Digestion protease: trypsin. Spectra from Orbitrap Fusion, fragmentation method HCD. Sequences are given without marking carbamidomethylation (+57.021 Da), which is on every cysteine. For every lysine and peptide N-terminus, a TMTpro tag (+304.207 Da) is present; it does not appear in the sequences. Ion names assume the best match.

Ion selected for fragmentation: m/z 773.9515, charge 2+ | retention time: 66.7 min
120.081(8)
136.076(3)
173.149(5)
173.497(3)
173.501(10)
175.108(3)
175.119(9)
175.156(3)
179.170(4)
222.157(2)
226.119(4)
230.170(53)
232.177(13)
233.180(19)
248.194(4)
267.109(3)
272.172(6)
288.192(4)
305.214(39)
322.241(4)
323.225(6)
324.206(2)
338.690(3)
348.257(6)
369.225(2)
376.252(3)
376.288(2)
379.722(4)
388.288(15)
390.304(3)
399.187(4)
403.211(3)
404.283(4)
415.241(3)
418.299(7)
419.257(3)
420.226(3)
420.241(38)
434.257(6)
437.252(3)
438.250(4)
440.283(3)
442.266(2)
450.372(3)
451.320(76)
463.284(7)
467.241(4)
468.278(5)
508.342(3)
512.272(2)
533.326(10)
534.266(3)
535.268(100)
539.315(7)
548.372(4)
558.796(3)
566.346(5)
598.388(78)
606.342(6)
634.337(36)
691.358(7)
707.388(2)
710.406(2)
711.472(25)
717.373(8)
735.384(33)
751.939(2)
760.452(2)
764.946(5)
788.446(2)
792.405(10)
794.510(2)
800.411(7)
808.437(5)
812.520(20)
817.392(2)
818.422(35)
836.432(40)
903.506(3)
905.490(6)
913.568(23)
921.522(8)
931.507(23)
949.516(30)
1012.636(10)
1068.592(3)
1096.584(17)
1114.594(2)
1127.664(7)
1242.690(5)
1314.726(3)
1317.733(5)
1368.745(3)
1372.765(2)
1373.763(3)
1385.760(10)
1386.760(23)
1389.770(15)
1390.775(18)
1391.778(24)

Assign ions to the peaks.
{"y1+ +K": 451.320, "y2+ +F": 598.388, "y3+ +I": 711.472, "y4+ +T": 812.520, "y5+ +T": 913.568, "y6+ +V": 1012.636, "y7+ +D": 1127.664, "b1+ +D": 420.241, "b2+ +D": 535.268, "b3+ +V": 634.337, "b4+ +T": 735.384, "b5+ +T": 836.432, "b6+ +I": 949.516, "b7+ +F": 1096.584, "y4-H2O+": 794.510, "b4-H2O+": 717.373, "b5-H2O+": 818.422, "b6-H2O+": 931.507, "a3+": 606.342, "a4+": 707.388, "a5+": 808.437, "a6+": 921.522, "a7+": 1068.592, "p-H2O++": 764.946, "immonium F": 120.081, "cleaved tag": 305.214}

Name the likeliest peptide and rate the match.
1. DDVTTIFK [0.99]